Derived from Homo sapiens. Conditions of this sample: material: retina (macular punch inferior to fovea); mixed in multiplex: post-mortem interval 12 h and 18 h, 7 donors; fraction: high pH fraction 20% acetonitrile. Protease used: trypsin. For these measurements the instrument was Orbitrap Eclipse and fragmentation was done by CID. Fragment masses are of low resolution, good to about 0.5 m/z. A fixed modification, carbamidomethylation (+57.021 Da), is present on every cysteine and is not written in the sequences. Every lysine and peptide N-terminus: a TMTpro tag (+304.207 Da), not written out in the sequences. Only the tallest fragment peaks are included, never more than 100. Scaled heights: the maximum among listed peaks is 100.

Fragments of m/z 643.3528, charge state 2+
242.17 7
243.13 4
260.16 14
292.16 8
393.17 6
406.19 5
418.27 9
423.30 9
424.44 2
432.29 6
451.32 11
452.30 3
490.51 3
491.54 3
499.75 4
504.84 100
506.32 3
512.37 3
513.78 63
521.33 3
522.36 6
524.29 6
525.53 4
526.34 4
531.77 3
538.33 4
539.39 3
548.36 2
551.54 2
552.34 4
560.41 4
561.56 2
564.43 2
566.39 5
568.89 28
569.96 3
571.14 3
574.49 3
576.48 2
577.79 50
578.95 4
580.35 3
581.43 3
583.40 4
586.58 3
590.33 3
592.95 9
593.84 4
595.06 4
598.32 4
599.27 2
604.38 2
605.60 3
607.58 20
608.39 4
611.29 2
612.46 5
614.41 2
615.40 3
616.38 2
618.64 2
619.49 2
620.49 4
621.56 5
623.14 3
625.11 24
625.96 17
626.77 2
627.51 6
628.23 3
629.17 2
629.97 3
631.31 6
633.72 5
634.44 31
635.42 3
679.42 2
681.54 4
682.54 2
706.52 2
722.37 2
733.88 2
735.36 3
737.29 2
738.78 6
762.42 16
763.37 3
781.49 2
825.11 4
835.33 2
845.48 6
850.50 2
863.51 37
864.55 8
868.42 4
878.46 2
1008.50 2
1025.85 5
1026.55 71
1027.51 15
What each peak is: 260.16 y2, 423.30 y3, 524.29 y4, 868.42 y7, 418.27 b1, 762.42 b4, 863.51 b5, 1026.55 b6, 242.17 y2-H2O, 406.19 y3-NH3, 845.48 b5-H2O, 1008.50 b6-H2O, 424.44 y3 isotope, 864.55 b5 isotope, 1027.51 b6 isotope
First choice: ISEQTYQL, high
Modifications: only the fixed ones
Theoretical neutral mass: 1284.6886 Da
Matched intensity: 26%
Cleavages seen: 4 of 7
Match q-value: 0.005
Measured neutral mass: 1284.691 Da
Peptide ends: one end was not made by the enzyme
Residues whose order the peaks leave open: S2-Q4, Q7-L8